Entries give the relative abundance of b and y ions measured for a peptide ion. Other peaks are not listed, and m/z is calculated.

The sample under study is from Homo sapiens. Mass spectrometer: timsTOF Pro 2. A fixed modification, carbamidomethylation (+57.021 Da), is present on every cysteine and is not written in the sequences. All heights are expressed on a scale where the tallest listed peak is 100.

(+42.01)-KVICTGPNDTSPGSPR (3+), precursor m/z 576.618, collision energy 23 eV
514.24(76) y10²⁺
543.30(46) b4
593.28(38) y12²⁺
673.29(32) y13²⁺
729.84(76) y14²⁺
779.37(100) y15²⁺
1185.55(17) y12

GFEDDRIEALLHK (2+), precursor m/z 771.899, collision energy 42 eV
397.26(87) y3
581.38(66) y5
720.29(100) b6
962.42(93) b8
1033.46(70) b9
1146.54(89) b10
1259.63(36) b11

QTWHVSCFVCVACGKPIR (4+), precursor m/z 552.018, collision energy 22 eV
450.20(44) b7²⁺
450.76(48) y8²⁺
523.73(36) b8²⁺
530.77(100) y9²⁺
570.37(31) y5
573.26(23) b9²⁺
580.31(67) y10²⁺
653.84(36) y11²⁺
702.81(46) b11²⁺
730.40(38) y6
733.86(23) y12²⁺
738.33(45) b12²⁺
739.35(26) b6
777.37(31) y13²⁺
801.44(47) y7
899.38(22) b7
900.51(18) y8
1046.45(3) b8

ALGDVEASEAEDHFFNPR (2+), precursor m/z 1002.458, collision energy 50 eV
357.18(38) b4
456.25(42) b5
585.29(96) b6
656.33(34) b7
817.41(45) y6
872.40(46) b9
932.44(100) y7
1072.48(25) b11
1132.52(18) y9
1348.59(65) y11
1419.63(11) y12
1548.67(38) y13